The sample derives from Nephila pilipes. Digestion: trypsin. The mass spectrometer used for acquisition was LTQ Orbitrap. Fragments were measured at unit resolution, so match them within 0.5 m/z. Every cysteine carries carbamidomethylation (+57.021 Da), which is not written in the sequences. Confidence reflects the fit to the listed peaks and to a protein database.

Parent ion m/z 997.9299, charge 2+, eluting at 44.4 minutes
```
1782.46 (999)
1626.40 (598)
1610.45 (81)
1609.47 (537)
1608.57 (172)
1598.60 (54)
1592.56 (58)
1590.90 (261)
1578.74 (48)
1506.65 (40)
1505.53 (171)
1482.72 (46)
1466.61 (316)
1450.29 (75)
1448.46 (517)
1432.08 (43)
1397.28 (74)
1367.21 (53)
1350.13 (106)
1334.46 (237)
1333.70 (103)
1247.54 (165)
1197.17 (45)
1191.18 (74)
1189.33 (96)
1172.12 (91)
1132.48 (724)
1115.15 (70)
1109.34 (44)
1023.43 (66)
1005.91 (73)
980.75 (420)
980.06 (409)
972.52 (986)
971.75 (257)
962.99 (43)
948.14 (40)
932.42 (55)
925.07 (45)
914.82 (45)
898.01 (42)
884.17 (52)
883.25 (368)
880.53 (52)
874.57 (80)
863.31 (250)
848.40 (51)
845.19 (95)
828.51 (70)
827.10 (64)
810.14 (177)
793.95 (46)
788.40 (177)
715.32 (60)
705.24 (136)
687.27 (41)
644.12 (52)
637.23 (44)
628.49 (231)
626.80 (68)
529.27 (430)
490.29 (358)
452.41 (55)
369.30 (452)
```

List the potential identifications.
LVYNGNSDCPSCVCPPR - 99%

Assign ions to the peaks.
369.30 → y3
529.27 → y4
628.49 → y5
788.40 → y6
972.52 → y8
1132.48 → y9
1247.54 → y10
1334.46 → y11
1448.46 → y12
1505.53 → y13
810.14 → y14(2+)
1782.46 → y15
490.29 → b4
863.31 → b8
1023.43 → b9
1466.61 → b13
1626.40 → b14
932.42 → y16-18(2+)
644.12 → b6-17
845.19 → b8-18
1189.33 → b11-18
1608.57 → b14-18
1598.60 → a14
1506.65 → y13 M+1

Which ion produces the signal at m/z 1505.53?
It is y13 at m/z 1505.53: the last 13 residues (GNSDCPSCVCPPR), charge 1+.

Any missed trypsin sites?
Missed sites: 0.

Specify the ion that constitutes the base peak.
The ion observed at m/z 1782.46 is y15. It represents the last 15 residues (YNGNSDCPSCVCPPR), charge 1+.

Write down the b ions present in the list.
b4, b8, b9, b13 and b14.